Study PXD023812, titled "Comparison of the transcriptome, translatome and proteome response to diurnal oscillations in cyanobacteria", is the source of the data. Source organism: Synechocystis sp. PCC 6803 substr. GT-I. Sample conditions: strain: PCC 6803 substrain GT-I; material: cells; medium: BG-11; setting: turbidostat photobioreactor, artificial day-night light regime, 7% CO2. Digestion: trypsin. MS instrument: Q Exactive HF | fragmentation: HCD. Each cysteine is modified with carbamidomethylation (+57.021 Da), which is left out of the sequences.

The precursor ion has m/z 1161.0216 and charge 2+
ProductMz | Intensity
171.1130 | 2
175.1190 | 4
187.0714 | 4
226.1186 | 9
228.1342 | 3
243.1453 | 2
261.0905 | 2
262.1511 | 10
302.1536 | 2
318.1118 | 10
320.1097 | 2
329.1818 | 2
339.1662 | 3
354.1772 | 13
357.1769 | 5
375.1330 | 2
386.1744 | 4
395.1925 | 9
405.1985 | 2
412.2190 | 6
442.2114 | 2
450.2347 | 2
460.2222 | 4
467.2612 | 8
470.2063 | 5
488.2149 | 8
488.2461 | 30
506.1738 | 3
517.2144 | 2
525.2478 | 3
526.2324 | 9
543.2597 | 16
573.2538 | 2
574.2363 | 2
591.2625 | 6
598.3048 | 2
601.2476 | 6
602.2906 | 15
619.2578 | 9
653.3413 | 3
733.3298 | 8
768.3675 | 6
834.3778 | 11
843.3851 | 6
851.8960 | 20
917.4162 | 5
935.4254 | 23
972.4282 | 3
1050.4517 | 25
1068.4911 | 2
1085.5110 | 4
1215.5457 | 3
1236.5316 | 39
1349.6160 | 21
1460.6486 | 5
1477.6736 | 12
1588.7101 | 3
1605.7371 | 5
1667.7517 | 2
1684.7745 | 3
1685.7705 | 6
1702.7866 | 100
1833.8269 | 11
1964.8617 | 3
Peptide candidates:
* GLGEMMPQQLWDTTMNPESR (prob. 99%)
Molecular formula: C97H153N27O33S3 | Intensity explained: 87% | From protein: DNA gyrase subunit B (gyrB, P77966) | Taxon: Synechocystis sp. | Neutral mass: 2320.029 Da | Order not shown by the fragments: G1-L2, P17-E18
Marked peaks: 171.1130 [b2] | 175.1190 [y1] | 187.0714 [GE internal] | 226.1186 [PQ internal] | 228.1342 [b3] | 261.0905 [EM internal] | 262.1511 [y2] | 318.1118 [GEM internal] | 329.1818 [a4] | 339.1662 [b4-H2O] | 354.1772 [PQQ internal] | 357.1769 [b4] | 460.2222 [a5] | 467.2612 [PQQL internal] | 470.2063 [b5-H2O] | 488.2149 [b5] | 488.2461 [y4] | 543.2597 [QLWD internal] | 591.2625 [a6] | 601.2476 [b6-H2O] | 602.2906 [y5] | 619.2578 [b6] | 653.3413 [PQQLW internal] | 733.3298 [y6] | 768.3675 [PQQLWD internal] | 834.3778 [y7] | 843.3851 [y14-NH3++] | 851.8960 [y14++] | 917.4162 [y15++] | 935.4254 [y8] | 972.4282 [b9] | 1050.4517 [y9] | 1068.4911 [b10-NH3] | 1085.5110 [b10] | 1236.5316 [y10] | 1349.6160 [y11] | 1460.6486 [y12-NH3] | 1477.6736 [y12] | 1588.7101 [b14] | 1605.7371 [y13] | 1684.7745 [y14-H2O] | 1685.7705 [y14-NH3] | 1702.7866 [y14] | 1964.8617 [y16]